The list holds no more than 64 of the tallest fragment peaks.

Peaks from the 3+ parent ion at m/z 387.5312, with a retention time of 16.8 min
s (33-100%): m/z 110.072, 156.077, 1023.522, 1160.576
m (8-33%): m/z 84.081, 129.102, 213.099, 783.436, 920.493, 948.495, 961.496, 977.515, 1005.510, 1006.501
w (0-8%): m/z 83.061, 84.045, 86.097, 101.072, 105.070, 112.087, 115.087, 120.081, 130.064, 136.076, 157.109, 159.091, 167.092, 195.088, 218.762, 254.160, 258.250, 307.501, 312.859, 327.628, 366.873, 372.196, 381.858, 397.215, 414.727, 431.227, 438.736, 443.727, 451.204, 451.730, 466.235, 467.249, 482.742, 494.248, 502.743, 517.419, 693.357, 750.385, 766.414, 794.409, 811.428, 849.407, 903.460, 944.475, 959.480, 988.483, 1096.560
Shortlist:
1. RPRWNTHGH (high)
Molecular formula: C50H73N21O12 | Calculated monoisotopic mass: 1159.5748 Da | Precursor mass error: -2.6 ppm | Backbone bonds with an ion: 6 of 8 | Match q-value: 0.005 | Taxon: Homo sapiens | Neutral mass: 1159.572 Da | Residues whose order the peaks leave open: R3-N5
Assigned peaks:
y(1): 156.077
y(2): 213.099
y(4): 451.204
y(8)++: 502.743
b(2): 254.160
b(6): 811.428
b(7): 948.495
b(8): 1005.510
y(2)-H2O: 195.088
b(5)-NH3: 693.357
b(6)-NH3: 794.409
b(6)-H2O++: 397.215
b(7)-NH3++: 466.235
b(8)-NH3: 988.483
b(8)-H2O++: 494.248
a(6): 783.436
a(7): 920.493
a(8): 977.515
parent-NH3+++: 381.858
parent: 1160.576
immonium H: 110.072
immonium R-NH3: 112.087
immonium W: 159.091

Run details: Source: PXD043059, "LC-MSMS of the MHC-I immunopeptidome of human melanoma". The analysed material came from Homo sapiens. Prep note: protease digestion skipped. The experiment used orbitrap as its mass spectrometer.